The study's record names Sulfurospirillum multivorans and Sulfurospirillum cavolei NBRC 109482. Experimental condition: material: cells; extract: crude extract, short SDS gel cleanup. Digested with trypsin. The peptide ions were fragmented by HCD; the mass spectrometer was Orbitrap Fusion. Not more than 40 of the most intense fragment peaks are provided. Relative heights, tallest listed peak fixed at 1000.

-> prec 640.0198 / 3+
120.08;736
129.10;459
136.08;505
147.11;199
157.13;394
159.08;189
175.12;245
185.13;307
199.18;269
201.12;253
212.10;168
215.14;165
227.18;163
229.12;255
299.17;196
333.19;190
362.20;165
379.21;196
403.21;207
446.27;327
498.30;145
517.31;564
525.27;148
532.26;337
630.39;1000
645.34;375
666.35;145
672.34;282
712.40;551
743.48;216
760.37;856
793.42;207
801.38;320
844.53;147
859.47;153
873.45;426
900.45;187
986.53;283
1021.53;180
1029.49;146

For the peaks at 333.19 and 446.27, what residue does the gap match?
The distance between the peaks is 113.08, which fits the residue mass of leucine or isoleucine (L/I), 113.08.

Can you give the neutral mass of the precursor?
1917.038 Da, obtained as 3 × (m/z − 1.00728).

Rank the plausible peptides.
  ALNYNQIEQTIIALSAR (confident)

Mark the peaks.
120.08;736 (?)
129.10;459 (?)
136.08;505 (Imm-Y)
147.11;199 (?)
157.13;394 (a2)
159.08;189 (?)
175.12;245 (y1)
185.13;307 (b2)
199.18;269 (?)
201.12;253 (?)
212.10;168 (?)
215.14;165 (?)
227.18;163 (?)
229.12;255 (?)
299.17;196 (b3)
333.19;190 (y3)
362.20;165 (?)
379.21;196 (?)
403.21;207 (?)
446.27;327 (y4)
498.30;145 (?)
517.31;564 (y5)
525.27;148 (?)
532.26;337 (?)
630.39;1000 (y6)
645.34;375 (?)
666.35;145 (?)
672.34;282 (?)
712.40;551 (?)
743.48;216 (y7)
760.37;856 (?)
793.42;207 (?)
801.38;320 (?)
844.53;147 (y8)
859.47;153 (?)
873.45;426 (?)
900.45;187 (?)
986.53;283 (?)
1021.53;180 (?)
1029.49;146 (?)

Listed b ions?
b2 and b3.

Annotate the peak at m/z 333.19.
The m/z 333.19 peak is y3, meaning the last 3 residues (SAR), charge 1+.

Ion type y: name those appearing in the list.
y1, y3, y4, y5, y6, y7 and y8.